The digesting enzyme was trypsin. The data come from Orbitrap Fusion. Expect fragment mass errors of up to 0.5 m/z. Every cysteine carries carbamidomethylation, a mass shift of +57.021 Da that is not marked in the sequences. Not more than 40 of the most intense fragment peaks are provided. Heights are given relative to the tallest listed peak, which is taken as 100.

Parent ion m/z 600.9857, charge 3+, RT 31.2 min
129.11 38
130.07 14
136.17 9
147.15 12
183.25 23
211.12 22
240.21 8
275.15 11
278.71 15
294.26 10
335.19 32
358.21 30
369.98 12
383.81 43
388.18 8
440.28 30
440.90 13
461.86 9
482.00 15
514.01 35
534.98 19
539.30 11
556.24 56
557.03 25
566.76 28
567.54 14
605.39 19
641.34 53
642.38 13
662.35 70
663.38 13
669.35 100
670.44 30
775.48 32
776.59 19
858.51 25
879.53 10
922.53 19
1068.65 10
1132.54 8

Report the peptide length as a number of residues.
Peptide length = 16 residues.

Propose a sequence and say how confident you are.
FRDHIPLM[+15.9949]IGGSGEKK
Est. probability: 0.99

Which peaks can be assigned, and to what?
147.15  y1
275.15  y2
605.39  y6
662.35  y7
775.48  y8
388.18  y8^2
922.53  y9
1132.54  y11
566.76  y11^2
556.24  b4
278.71  b4^2
669.35  b5
335.19  b5^2
383.81  b6^2
879.53  b7
440.28  b7^2
514.01  b8^2
129.11  y1-18
539.30  b4-17
641.34  a5
461.86  y9^2 or y13^3
663.38  y7 13C
670.44  b5 13C
776.59  y8 13C

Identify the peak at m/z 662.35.
Ion y7 is the peak at m/z 662.35: the last 7 residues (GGSGEKK), charge 1+.

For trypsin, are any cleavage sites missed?
2 altogether: after R2 and K15.

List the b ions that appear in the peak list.
b4, b5, b6, b7 and b8.